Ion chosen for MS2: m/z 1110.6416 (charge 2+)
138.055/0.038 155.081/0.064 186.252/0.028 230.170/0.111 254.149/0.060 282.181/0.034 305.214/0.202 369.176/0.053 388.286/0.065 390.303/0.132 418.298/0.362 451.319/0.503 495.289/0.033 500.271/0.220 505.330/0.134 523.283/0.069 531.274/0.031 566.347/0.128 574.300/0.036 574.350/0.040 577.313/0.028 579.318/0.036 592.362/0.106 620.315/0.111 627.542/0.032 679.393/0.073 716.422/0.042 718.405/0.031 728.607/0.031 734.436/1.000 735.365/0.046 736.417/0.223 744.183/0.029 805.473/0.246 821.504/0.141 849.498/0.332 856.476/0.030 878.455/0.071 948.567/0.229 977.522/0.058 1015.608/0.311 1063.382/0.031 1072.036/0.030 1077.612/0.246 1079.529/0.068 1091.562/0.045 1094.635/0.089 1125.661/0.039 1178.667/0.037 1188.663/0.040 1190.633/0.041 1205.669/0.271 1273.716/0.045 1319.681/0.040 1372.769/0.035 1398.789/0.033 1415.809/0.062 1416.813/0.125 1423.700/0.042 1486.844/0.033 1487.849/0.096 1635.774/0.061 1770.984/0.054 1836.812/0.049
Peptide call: [TMTpro]-ISSSGIVEQPLAPADK[TMTpro] (prob. 0.99)
Modifications: a TMTpro tag on the N-terminus and a TMTpro tag on K16
Elemental formula: C86[13C]14H168N20[15N]4O31
Calculated mass: 2219.2658 Da
Precursor mass error: +1.3 ppm
Intensity explained: 69%
Protein: Protein O-mannosyl-transferase TMTC3 (Tmtc3, Q8BRH0)
Species: Mus musculus
Precursor neutral mass: 2219.269 Da
Annotation:
| m/z | ion |
|---|---|
| 282.181 | PLA internal |
| 305.214 | whole tag |
| 390.303 | a1 |
| 418.298 | b1 |
| 451.319 | y1 |
| 505.330 | b2 |
| 566.347 | y2 |
| 574.350 | b3-H2O |
| 592.362 | b3 |
| 679.393 | b4 |
| 716.422 | y4-H2O |
| 718.405 | b5-H2O |
| 734.436 | y4 |
| 736.417 | b5 |
| 805.473 | y5 |
| 821.504 | a6 |
| 849.498 | b6 |
| 948.567 | b7 |
| 1015.608 | y7 |
| 1077.612 | b8 |
| 1125.661 | y8-H2O |
| 1205.669 | b9 |
| 1398.789 | b11-NH3 |
| 1415.809 | b11 |
| 1486.844 | b12 |

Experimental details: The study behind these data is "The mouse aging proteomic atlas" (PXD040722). Origin (species): Mus musculus. The protein sample was treated with trypsin for digestion. The instrument used was Orbitrap Fusion Lumos.